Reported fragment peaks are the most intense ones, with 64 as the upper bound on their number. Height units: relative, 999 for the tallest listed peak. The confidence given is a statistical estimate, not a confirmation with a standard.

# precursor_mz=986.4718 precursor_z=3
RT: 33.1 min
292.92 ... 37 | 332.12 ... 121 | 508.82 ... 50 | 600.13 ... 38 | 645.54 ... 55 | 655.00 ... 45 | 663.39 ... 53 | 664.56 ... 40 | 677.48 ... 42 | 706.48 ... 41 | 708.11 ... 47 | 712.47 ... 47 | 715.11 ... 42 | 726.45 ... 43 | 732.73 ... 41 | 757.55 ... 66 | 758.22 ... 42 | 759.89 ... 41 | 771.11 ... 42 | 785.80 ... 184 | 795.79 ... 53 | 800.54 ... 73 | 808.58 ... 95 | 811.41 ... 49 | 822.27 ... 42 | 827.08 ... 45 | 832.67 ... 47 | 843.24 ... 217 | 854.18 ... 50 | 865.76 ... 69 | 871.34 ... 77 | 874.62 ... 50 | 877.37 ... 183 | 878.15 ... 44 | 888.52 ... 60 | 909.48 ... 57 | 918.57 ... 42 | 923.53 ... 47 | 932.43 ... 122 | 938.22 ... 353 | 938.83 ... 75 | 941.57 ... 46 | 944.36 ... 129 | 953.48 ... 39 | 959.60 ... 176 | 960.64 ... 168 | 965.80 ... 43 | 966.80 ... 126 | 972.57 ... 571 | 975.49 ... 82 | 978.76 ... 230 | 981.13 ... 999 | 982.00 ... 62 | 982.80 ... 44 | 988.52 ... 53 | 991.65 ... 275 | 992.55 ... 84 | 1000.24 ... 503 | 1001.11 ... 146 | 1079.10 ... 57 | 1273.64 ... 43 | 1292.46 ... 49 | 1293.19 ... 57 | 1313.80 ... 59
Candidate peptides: no confident match

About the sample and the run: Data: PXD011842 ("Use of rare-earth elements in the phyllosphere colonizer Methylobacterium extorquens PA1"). This one is from Methylorubrum extorquens PA1. The sample: strain: PA1; material: bacterial cells; setting: in planta (Arabidopsis thaliana phyllosphere). The peptides result from digestion with trypsin. Fragmentation by HCD; spectra measured on Orbitrap Fusion. Fragment tolerance: 0.5 m/z.